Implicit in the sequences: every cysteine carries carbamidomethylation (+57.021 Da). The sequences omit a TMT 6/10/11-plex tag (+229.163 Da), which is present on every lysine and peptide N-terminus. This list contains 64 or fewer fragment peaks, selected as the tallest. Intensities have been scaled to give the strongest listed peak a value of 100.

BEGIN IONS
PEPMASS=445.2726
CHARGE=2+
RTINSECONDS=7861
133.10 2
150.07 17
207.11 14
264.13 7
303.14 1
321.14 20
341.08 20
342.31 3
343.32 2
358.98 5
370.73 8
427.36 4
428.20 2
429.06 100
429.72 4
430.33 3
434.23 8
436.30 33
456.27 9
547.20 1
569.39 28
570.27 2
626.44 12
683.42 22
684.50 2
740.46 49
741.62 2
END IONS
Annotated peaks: y1-NH3 (133.10), y1 (150.07), y2 (207.11), y3 (264.13), y4-H2O (303.14), y4 (321.14), y5 (434.23), p-H2O(2+) (436.30), b2 (456.27), b3 (569.39), b3 13C (570.27), b4 (626.44), b5 (683.42), b5 13C (684.50), b6 (740.46), b6 13C (741.62)
Best candidate: LLIGGGM - 0.99
PTMs: only the fixed ones | Monoisotopic mass: 888.5306 Da | Bond coverage: 5 of 6 | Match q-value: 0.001 | Precursor neutral mass: 888.531 Da | Residues whose order the peaks leave open: L1-L2

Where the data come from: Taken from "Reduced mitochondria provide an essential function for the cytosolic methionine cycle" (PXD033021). The biological source of the sample is Paratrimastix pyriformis. Conditions of this sample: material: cells; tmt channels: differential centrifugation subcellular fractions (LOPIT). Protein digestion was performed with trypsin. MS instrument: Orbitrap Fusion | fragmentation: CID. Low-resolution MS/MS; allow 0.5 m/z on fragment masses.